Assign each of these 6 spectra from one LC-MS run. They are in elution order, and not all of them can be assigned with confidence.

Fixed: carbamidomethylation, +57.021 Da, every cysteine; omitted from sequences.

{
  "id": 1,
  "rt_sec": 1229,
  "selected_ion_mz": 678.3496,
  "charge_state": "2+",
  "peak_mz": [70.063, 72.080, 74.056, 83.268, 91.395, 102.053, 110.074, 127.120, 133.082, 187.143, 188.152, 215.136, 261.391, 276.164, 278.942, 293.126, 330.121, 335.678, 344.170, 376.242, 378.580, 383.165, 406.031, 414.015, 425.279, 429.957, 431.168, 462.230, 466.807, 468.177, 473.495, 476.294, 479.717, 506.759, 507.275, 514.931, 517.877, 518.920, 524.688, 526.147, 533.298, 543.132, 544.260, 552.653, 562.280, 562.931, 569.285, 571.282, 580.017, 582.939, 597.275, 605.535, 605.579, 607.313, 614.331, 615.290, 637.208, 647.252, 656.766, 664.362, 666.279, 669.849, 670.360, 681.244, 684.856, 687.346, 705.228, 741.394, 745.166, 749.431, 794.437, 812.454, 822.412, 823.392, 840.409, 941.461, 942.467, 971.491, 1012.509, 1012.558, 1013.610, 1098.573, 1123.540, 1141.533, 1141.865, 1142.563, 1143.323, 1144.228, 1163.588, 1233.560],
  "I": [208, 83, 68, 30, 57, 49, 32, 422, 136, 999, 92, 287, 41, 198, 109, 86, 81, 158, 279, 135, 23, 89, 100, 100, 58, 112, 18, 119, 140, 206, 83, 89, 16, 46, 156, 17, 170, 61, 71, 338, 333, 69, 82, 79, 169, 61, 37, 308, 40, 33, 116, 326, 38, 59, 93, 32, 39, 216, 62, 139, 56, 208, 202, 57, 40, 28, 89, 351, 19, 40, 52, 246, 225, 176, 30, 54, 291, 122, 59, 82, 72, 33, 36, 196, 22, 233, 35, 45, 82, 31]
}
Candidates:
* TIEAEAAHGTVTR | 0.65
* TLEAEAAHGTVTR | 0.35
Mass alone cannot separate the I and L versions.
Fragment matches for the leading candidate:
m/z 187.143: a2
m/z 741.394: y7
m/z 533.298: y5
m/z 571.282: y11²⁺
m/z 215.136: b2
m/z 669.849: parent-NH3²⁺
m/z 670.360: y6
m/z 276.164: y2
m/z 1141.533: y11
m/z 823.392: b8
m/z 562.280: y11-H2O²⁺
m/z 335.678: y6²⁺
m/z 462.230: y9-H2O²⁺
m/z 597.275: b6-H2O
m/z 72.080: immonium V
m/z 1163.588: b12-H2O
m/z 544.260: b5
m/z 1012.509: y10
m/z 941.461: y9
m/z 794.437: y8-H2O
m/z 102.053: immonium E
m/z 506.759: y10²⁺
m/z 1123.540: y11-H2O
m/z 615.290: b6

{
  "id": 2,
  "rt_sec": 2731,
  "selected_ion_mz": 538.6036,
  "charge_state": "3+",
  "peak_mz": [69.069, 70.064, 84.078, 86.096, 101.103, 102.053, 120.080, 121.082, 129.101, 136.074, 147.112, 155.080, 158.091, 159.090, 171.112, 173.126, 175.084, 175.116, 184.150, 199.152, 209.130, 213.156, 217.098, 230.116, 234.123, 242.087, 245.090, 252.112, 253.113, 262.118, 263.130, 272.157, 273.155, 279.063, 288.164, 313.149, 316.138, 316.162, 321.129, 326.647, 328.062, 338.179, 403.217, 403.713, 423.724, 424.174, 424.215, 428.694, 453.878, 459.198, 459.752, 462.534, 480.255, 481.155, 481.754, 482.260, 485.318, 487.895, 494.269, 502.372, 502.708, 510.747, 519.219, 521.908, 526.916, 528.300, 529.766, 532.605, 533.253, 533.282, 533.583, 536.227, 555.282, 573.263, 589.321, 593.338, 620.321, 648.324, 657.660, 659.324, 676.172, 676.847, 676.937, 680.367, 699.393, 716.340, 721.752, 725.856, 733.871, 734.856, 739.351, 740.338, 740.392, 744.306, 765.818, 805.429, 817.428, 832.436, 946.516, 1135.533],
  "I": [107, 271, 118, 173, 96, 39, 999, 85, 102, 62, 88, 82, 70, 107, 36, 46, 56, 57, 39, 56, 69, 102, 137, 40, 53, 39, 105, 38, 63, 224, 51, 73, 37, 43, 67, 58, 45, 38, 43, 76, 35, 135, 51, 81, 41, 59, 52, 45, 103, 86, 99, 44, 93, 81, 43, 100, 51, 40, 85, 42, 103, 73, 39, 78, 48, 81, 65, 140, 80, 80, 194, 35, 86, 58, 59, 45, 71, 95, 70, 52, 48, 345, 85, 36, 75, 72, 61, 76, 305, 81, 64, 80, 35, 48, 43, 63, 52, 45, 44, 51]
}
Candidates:
* FNGGGHINHSIFWK | 0.70
* FNGGGHLNHSIFWK | 0.30
Mass alone cannot separate the I and L versions.
Fragment matches for the leading candidate:
m/z 120.080: immonium F
m/z 676.847: y12²⁺
m/z 733.871: y13²⁺
m/z 262.118: b2
m/z 86.096: immonium L/I
m/z 532.605: parent-H2O³⁺
m/z 338.179: int(HSI)
m/z 159.090: immonium W
m/z 245.090: b2-NH3
m/z 502.708: b10-NH3²⁺
m/z 129.101: y1-H2O
m/z 648.324: y11²⁺
m/z 480.255: y3
m/z 147.112: y1
m/z 459.198: b9-NH3²⁺
m/z 121.082: immonium F+i
m/z 234.123: a2
m/z 817.428: y6
m/z 593.338: y4
m/z 316.162: y2-NH3
m/z 680.367: y5

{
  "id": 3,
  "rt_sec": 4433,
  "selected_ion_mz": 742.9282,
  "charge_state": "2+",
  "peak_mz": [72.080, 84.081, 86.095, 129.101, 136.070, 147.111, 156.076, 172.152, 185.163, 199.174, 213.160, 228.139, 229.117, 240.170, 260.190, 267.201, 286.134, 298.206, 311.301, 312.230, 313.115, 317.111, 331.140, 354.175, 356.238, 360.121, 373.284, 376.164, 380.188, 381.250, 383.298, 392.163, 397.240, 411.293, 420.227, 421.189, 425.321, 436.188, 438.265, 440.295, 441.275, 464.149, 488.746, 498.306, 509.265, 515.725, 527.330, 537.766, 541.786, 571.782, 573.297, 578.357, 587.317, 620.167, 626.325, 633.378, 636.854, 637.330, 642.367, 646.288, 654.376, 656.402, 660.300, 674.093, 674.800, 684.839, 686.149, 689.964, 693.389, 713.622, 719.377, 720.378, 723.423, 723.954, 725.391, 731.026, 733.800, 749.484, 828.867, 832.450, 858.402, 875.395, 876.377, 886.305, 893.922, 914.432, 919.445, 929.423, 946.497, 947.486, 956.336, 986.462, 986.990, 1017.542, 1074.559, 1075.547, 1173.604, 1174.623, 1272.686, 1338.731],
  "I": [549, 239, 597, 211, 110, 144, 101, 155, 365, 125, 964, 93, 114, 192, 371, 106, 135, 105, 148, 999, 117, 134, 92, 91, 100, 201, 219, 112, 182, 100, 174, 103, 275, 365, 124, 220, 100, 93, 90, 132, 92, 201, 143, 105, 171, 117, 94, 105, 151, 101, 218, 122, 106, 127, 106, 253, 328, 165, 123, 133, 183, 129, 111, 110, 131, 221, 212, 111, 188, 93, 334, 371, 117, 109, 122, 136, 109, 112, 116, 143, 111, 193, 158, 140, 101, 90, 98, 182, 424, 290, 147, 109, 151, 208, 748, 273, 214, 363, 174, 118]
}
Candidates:
* VLVVGAGGLGCELLK | 0.99
Fragment matches:
m/z 312.230: b3
m/z 213.160: b2
m/z 1074.559: y11
m/z 86.095: immonium L/I
m/z 72.080: immonium V
m/z 946.497: y9
m/z 185.163: a2
m/z 411.293: b4
m/z 719.377: y6
m/z 636.854: y13²⁺
m/z 84.081: immonium K-NH3
m/z 373.284: y3
m/z 129.101: y1-H2O
m/z 1017.542: y10
m/z 693.389: y14²⁺
m/z 1272.686: y13
m/z 383.298: a4
m/z 509.265: y10²⁺
m/z 147.111: y1
m/z 832.450: y7
m/z 578.357: b7-H2O
m/z 1338.731: b14
m/z 587.317: y12²⁺
m/z 331.140: int(LGC)

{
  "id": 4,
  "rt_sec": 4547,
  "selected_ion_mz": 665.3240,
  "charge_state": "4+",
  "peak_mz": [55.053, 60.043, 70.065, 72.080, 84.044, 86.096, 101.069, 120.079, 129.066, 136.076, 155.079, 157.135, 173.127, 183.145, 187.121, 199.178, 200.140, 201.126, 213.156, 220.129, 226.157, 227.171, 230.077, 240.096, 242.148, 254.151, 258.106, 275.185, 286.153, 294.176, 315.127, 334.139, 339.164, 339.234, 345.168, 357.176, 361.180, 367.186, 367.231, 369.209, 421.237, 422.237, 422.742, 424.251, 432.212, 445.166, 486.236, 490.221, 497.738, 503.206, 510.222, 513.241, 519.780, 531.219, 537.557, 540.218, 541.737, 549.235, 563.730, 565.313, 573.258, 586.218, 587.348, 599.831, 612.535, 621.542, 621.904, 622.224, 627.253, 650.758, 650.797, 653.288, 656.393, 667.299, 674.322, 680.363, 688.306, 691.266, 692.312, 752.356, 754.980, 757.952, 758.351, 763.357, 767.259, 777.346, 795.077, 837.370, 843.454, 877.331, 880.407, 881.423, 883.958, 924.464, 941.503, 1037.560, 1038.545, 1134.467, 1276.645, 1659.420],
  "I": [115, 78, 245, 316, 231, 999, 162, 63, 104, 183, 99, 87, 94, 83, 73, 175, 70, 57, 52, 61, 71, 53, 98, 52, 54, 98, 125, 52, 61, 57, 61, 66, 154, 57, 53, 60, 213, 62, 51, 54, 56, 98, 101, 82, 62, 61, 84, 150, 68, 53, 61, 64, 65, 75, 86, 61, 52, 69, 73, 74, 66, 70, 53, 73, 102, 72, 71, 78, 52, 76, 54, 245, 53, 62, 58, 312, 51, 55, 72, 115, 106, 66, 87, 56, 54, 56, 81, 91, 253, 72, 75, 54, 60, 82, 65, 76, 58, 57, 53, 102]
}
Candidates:
* EQVFSTYSDNQPGVLIQVYEGER | 0.90
Fragment matches:
m/z 86.096: immonium L/I
m/z 72.080: immonium V
m/z 680.363: y12²⁺
m/z 70.065: immonium P
m/z 653.288: y5
m/z 84.044: immonium E-H2O
m/z 361.180: y3
m/z 136.076: immonium Y
m/z 101.069: immonium Q
m/z 339.164: b3-H2O
m/z 490.221: y4
m/z 258.106: b2
m/z 752.356: y6
m/z 837.370: b7-H2O
m/z 486.236: b4-H2O
m/z 60.043: immonium S
m/z 880.407: y7
m/z 692.312: b6
m/z 573.258: b5-H2O
m/z 120.079: immonium F
m/z 286.153: y2-H2O
m/z 445.166: int(SDNQ)
m/z 357.176: b3
m/z 240.096: b2-H2O
m/z 367.231: int(PGVL)

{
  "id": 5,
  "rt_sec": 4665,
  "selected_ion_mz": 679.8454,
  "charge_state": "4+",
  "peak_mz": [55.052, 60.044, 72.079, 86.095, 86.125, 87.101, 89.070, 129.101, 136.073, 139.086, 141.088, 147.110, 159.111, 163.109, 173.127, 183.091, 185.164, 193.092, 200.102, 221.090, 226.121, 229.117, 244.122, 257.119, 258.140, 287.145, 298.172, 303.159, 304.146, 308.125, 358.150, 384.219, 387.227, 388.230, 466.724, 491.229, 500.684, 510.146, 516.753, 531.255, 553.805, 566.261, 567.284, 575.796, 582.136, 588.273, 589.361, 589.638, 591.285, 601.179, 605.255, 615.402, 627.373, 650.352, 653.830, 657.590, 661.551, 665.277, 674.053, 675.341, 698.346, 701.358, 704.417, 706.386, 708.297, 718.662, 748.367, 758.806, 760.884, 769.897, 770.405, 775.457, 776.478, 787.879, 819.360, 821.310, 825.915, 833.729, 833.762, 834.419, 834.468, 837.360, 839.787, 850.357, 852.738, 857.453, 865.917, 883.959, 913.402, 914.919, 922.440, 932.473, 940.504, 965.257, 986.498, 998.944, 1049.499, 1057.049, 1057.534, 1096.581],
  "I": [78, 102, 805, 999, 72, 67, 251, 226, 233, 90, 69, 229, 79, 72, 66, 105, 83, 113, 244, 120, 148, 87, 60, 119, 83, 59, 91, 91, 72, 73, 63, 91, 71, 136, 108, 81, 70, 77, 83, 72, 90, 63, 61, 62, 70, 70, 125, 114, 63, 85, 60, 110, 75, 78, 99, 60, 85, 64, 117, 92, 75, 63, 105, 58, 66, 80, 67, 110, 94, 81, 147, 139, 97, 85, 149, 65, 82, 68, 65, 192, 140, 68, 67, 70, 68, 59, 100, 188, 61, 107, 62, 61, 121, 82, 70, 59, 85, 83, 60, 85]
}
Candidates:
* AQGYSVGSSLVEEDKYDLATTLLEK | 0.90
Fragment matches:
m/z 86.095: immonium L/I
m/z 72.079: immonium V
m/z 200.102: b2
m/z 136.073: immonium Y
m/z 147.110: y1
m/z 129.101: y1-H2O
m/z 834.419: y14²⁺
m/z 883.959: y15²⁺
m/z 819.360: b9-H2O
m/z 770.405: y13²⁺+i
m/z 775.457: y7
m/z 388.230: y7²⁺
m/z 940.504: y16²⁺
m/z 221.090: int(GY)
m/z 257.119: b3
m/z 589.638: y15³⁺
m/z 914.919: b17²⁺
m/z 704.417: y6
m/z 60.044: immonium S
m/z 760.884: y13-H2O²⁺
m/z 675.341: parent-H2O⁴⁺
m/z 229.117: int(VE)
m/z 1096.581: y20-H2O²⁺
m/z 258.140: y2-H2O
m/z 825.915: y14-NH3²⁺
m/z 769.897: y13²⁺
m/z 308.125: int(GYS)
m/z 588.273: b6-H2O
m/z 837.360: b9

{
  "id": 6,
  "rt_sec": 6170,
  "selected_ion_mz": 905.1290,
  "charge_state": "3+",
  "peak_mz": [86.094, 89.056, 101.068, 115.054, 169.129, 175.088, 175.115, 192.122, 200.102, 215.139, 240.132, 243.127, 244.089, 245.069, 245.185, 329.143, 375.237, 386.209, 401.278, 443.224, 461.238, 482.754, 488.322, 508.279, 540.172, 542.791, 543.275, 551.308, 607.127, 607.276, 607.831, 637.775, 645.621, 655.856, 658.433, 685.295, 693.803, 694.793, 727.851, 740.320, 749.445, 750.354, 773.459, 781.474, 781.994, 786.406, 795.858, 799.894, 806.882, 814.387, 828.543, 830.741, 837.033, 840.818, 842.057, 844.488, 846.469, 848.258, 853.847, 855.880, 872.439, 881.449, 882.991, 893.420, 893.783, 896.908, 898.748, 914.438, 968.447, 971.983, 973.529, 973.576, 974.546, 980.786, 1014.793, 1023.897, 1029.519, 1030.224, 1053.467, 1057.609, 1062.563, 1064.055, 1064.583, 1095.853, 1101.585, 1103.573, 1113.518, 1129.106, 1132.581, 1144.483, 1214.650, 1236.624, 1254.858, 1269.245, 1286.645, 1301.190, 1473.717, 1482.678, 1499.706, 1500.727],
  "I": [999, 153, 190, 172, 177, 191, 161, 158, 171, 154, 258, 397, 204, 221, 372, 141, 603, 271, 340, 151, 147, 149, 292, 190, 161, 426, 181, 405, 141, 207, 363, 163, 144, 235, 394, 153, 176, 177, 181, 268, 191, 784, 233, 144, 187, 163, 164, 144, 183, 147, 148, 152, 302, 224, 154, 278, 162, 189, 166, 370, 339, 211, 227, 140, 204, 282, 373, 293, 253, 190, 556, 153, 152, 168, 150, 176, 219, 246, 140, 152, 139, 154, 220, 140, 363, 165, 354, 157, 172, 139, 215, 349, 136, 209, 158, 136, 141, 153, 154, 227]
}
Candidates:
* IENTEGLTHFDEILQEADGIILSR | 0.99
Fragment matches:
m/z 86.094: immonium L/I
m/z 750.354: b13²⁺
m/z 375.237: y3
m/z 973.529: y9
m/z 542.791: y10-NH3²⁺
m/z 551.308: y10²⁺
m/z 658.433: y6
m/z 607.831: y11²⁺
m/z 1101.585: y10
m/z 1113.518: b20²⁺
m/z 488.322: y4
m/z 844.488: y8
m/z 773.459: y7
m/z 1214.650: y11
m/z 806.882: b14²⁺
m/z 693.803: b12²⁺
m/z 786.406: y14²⁺
m/z 175.115: y1
m/z 1064.055: y19²⁺
m/z 215.139: a2
m/z 1499.706: b13
m/z 685.295: b12-NH3²⁺
m/z 1482.678: b13-NH3
m/z 329.143: int(QEA)

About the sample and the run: The sample derives from Morus alba. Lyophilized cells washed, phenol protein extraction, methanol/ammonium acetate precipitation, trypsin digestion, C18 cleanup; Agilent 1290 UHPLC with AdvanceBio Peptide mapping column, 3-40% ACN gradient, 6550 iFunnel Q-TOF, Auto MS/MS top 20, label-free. Enzyme used for proteolysis: trypsin. These are CID spectra acquired on 6550 iFunnel Q-TOF LC/MS.